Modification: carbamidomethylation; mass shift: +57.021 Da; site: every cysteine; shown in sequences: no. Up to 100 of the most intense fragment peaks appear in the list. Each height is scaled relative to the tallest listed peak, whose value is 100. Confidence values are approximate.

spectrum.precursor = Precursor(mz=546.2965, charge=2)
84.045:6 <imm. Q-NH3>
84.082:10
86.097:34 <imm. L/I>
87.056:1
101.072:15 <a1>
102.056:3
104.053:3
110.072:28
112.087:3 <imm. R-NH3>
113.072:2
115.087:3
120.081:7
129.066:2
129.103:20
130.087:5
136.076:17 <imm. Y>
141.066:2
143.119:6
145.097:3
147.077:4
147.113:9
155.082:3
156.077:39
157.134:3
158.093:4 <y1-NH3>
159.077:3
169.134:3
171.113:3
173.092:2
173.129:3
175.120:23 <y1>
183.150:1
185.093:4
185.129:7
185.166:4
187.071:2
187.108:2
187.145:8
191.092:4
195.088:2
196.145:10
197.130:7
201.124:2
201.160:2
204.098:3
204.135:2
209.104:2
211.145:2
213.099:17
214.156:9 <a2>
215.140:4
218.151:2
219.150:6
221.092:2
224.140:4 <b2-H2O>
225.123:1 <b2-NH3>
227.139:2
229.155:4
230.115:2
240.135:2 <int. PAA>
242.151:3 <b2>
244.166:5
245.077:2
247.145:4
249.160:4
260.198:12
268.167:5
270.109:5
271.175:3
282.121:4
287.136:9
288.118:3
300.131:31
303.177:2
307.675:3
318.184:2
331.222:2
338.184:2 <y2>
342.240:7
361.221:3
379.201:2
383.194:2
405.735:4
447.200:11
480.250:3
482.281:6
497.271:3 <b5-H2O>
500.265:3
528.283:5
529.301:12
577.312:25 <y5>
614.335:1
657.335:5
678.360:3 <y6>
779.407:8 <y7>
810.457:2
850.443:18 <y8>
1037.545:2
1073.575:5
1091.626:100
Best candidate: QLATTPAAYR
Certainty: 99%
Other possibilities: none found
Mods: none | Mass error: +1.2 ppm | Bond coverage: 6 of 9 | Taxon: Streptomyces rimosus | Neutral mass: 1090.578 Da | Residues the ladder does not order: Q1-L2, P6-A8

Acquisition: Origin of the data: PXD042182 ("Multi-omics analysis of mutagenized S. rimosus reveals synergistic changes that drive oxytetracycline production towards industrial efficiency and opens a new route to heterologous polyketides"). Sample source (organism): Streptomyces rimosus subsp. rimosus. Conditions of this sample: material: cells. Digest: trypsin. The instrument in this experiment was Q Exactive HF. Charge deconvolution was applied to those fragments whose charge was readable.